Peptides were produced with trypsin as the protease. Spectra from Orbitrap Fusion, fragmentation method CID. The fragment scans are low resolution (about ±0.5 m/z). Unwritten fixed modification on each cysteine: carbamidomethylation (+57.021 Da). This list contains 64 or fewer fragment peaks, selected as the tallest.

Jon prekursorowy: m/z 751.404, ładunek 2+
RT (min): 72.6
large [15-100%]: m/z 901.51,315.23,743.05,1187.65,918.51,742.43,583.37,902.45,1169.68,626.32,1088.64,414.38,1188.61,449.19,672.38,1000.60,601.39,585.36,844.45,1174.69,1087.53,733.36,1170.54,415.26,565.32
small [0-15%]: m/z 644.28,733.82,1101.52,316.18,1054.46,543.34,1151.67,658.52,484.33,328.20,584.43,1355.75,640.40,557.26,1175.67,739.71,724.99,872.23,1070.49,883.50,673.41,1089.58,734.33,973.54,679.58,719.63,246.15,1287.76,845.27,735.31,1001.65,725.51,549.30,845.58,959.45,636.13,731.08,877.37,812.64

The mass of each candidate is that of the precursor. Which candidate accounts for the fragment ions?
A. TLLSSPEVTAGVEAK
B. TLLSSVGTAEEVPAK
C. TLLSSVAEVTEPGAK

Which one? B, TLLSSVGTAEEVPAK.

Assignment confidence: 99%
What each peak is: y3 315.23, y4 414.38, y5 543.34, y6 672.38, y8 844.45, y9 901.51, y10 1000.60, y11 1087.53, y12 1174.69, y13 1287.76, y13^2 644.28, b3 328.20, b4 415.26, b6 601.39, b7 658.52, b10 959.45, b11 1088.64, b12 1187.65, b14 1355.75, y7-H2O 725.51, y9-H2O 883.50, b5-H2O 484.33, b6-H2O 583.37, b7-H2O 640.40, b9-H2O 812.64, b12-H2O 1169.68, b11-H2O or y11-NH3 1070.49, precursor-H2O^2 742.43, b6-H2O M+1 584.43, y6 M+1 673.41, y8 M+1 845.27, y9 M+1 902.45, y10 M+1 1001.65, b11 M+1 1089.58, b12-H2O M+1 1170.54, y12 M+1 1175.67, b12 M+1 1188.61